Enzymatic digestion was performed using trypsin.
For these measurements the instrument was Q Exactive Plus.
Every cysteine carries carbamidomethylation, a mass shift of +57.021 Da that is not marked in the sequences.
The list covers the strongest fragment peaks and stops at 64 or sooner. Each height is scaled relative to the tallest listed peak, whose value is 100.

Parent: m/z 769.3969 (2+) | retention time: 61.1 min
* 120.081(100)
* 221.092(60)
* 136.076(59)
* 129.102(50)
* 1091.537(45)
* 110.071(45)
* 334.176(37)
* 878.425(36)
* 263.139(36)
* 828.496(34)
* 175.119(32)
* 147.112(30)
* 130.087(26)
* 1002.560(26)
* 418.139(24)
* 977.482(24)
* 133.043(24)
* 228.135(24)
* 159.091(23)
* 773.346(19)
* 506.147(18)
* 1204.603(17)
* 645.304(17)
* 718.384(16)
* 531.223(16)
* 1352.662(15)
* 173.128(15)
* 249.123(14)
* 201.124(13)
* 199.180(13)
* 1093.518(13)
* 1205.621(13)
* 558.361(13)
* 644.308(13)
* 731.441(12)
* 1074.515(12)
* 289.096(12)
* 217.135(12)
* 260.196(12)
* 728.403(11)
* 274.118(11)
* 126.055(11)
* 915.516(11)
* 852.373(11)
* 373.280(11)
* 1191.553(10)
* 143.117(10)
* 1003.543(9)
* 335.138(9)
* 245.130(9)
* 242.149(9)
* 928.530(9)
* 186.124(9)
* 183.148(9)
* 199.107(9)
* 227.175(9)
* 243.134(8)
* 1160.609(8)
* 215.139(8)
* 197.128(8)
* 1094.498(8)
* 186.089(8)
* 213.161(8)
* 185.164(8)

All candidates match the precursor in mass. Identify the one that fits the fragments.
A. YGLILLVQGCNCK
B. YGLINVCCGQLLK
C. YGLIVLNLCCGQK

B

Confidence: 99%
Ion assignments:
ion	m/z
y1	147.112
y2	260.196
y3	373.280
y5	558.361
y6	718.384
y7	878.425
y8	977.482
y9	1091.537
b2	221.092
b3	334.176
y1-H2O	129.102
y1-NH3	130.087
y9-NH3	1074.515
int. CCGQ	506.147
immonium C(cam)	133.043
immonium Y	136.076